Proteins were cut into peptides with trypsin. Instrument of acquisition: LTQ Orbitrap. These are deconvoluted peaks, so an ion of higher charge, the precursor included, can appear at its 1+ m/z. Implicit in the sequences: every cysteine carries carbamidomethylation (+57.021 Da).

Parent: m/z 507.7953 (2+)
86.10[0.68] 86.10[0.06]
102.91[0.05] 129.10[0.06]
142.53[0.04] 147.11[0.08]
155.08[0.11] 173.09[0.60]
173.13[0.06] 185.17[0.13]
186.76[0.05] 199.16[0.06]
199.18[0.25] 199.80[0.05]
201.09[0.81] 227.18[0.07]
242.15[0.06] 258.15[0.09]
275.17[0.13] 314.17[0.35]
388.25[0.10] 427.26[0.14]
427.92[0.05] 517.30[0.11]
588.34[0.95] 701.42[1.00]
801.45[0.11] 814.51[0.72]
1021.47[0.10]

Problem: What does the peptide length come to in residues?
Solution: Length: 9 residues.

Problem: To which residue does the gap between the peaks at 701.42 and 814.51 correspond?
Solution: With a residue mass of 113.08, leucine or isoleucine (L/I) matches the gap of 113.09.

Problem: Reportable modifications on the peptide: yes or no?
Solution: No modification to report.

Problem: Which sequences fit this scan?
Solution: AEIIAELQK (prob. 99%)

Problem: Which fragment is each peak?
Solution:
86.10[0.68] [immonium L/I] 86.10[0.06] [?]
102.91[0.05] [?] 129.10[0.06] [y1-H2O]
142.53[0.04] [?] 147.11[0.08] [y1]
155.08[0.11] [?] 173.09[0.60] [a2]
173.13[0.06] [?] 185.17[0.13] [?]
186.76[0.05] [?] 199.16[0.06] [?]
199.18[0.25] [int(II-CO)] 199.80[0.05] [?]
201.09[0.81] [b2] 227.18[0.07] [int(II)]
242.15[0.06] [int(LQ)] 258.15[0.09] [y2-NH3]
275.17[0.13] [y2] 314.17[0.35] [b3]
388.25[0.10] [y3] 427.26[0.14] [b4]
427.92[0.05] [?] 517.30[0.11] [y4]
588.34[0.95] [y5] 701.42[1.00] [y6]
801.45[0.11] [?] 814.51[0.72] [y7]
1021.47[0.10] [?]

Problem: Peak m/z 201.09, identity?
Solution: The peak at m/z 201.09 is assigned to b2, which represents the first 2 residues (AE), charge 1+.

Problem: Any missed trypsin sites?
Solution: There are none.

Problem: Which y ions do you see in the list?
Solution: y1, y2, y3, y4, y5, y6 and y7.

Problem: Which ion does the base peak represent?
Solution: You are looking at y6 at m/z 701.42, which corresponds to the last 6 residues (IAELQK), charge 1+.